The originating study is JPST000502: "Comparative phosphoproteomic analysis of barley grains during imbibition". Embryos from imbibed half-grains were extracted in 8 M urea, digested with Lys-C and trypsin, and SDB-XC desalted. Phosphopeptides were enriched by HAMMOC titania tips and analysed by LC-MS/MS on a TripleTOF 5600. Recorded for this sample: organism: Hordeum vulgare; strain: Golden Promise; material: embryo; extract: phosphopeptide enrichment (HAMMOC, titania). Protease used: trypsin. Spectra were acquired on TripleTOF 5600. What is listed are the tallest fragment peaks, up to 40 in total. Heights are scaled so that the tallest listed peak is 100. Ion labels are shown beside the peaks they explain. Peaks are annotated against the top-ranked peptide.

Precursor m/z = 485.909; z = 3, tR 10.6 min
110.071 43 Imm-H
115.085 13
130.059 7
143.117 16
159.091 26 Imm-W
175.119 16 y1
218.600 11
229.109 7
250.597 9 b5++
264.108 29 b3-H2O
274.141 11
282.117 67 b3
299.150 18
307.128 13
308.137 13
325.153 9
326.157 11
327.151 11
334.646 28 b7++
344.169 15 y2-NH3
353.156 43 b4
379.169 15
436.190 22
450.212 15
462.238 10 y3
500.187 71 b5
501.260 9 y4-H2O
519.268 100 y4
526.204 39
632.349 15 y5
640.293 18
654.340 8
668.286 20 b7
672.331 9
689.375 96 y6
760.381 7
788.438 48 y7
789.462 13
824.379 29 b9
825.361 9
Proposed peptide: SGHAM[Oxidation]PAVGLGTWR
Assignment confidence: 0.99
PTMs: oxidation on M5; Chemical formula: C63H98N20O18S; Calculated mass: 1454.7089 Da; Explained intensity: 69%; Bonds covered: 9 of 13; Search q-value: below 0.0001; Order not shown by the fragments: S1-H3, P6-A7, T12-W13